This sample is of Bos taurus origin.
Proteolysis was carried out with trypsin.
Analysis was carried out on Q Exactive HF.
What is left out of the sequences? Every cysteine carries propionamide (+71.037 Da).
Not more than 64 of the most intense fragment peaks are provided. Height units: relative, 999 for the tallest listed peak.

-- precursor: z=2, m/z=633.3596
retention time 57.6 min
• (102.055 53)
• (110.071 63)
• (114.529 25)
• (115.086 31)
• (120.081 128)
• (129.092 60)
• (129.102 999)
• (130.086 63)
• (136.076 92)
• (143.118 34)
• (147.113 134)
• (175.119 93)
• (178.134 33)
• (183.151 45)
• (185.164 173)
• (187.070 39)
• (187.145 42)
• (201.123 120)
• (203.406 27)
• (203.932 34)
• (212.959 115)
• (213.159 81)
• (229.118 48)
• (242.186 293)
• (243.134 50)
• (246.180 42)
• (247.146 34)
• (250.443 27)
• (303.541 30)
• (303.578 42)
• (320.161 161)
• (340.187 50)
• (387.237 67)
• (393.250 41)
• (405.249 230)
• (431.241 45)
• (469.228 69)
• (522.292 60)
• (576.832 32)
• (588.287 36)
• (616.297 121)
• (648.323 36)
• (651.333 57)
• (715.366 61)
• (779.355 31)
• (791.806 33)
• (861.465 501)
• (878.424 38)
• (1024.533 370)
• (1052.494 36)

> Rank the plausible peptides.
LKYPLEEFVK
Conf.: 0.99

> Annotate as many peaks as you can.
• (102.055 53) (imm E)
• (110.071 63) (none)
• (114.529 25) (none)
• (115.086 31) (none)
• (120.081 128) (imm F)
• (129.092 60) (none)
• (129.102 999) (y1-H2O)
• (130.086 63) (y1-NH3)
• (136.076 92) (imm Y)
• (143.118 34) (none)
• (147.113 134) (y1)
• (175.119 93) (none)
• (178.134 33) (none)
• (183.151 45) (none)
• (185.164 173) (none)
• (187.070 39) (none)
• (187.145 42) (none)
• (201.123 120) (none)
• (203.406 27) (none)
• (203.932 34) (none)
• (212.959 115) (none)
• (213.159 81) (none)
• (229.118 48) (none)
• (242.186 293) (b2)
• (243.134 50) (int(LE))
• (246.180 42) (y2)
• (247.146 34) (int(FV))
• (250.443 27) (none)
• (303.541 30) (none)
• (303.578 42) (none)
• (320.161 161) (none)
• (340.187 50) (int(PLE))
• (387.237 67) (b3-H2O)
• (393.250 41) (y3)
• (405.249 230) (b3)
• (431.241 45) (y7++)
• (469.228 69) (int(PLEE))
• (522.292 60) (y4)
• (576.832 32) (none)
• (588.287 36) (none)
• (616.297 121) (int(PLEEF))
• (648.323 36) (none)
• (651.333 57) (y5)
• (715.366 61) (int(PLEEFV))
• (779.355 31) (none)
• (791.806 33) (none)
• (861.465 501) (y7)
• (878.424 38) (none)
• (1024.533 370) (y8)
• (1052.494 36) (none)

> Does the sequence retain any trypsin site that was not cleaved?
1 altogether: after K2.